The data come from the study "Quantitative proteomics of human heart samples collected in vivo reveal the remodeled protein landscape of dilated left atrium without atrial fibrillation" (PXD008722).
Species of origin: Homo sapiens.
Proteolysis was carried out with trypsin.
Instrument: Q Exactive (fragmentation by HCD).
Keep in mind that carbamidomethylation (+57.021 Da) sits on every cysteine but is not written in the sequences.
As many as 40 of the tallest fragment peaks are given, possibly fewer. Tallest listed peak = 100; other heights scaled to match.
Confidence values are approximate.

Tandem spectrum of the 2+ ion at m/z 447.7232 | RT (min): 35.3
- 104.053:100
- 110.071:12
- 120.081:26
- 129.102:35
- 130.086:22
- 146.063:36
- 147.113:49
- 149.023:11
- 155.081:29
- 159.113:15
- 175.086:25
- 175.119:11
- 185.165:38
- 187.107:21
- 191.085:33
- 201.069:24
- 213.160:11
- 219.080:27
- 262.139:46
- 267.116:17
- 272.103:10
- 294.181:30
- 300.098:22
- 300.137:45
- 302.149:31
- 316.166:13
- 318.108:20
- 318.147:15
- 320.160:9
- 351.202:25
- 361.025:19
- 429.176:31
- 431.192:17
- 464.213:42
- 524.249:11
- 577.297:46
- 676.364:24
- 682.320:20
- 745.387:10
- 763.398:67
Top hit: MSVIW(+15.99)DK - probable, 90%
Mods: oxidation on W5
Error: +0.2 ppm
Matched intensity: 66%
Bond coverage: 6 of 6
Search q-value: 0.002
Measured neutral mass: 893.432 Da
Ions assigned:
147.113 → y1
262.139 → y2
464.213 → y3
577.297 → y4
676.364 → y5
763.398 → y6
219.080 → b2
318.147 → b3
129.102 → y1-H2O
130.086 → y1-NH3
745.387 → y6-H2O
201.069 → b2-H2O
300.137 → b3-H2O
191.085 → a2
159.113 → int(SV-CO)
185.165 → int(VI-CO)
187.107 → int(SV)
213.160 → int(VI)
316.166 → int(IW(+15.99))
318.108 → int(W(+15.99)D)
431.192 → int(IW(+15.99)D)
104.053 → imm. M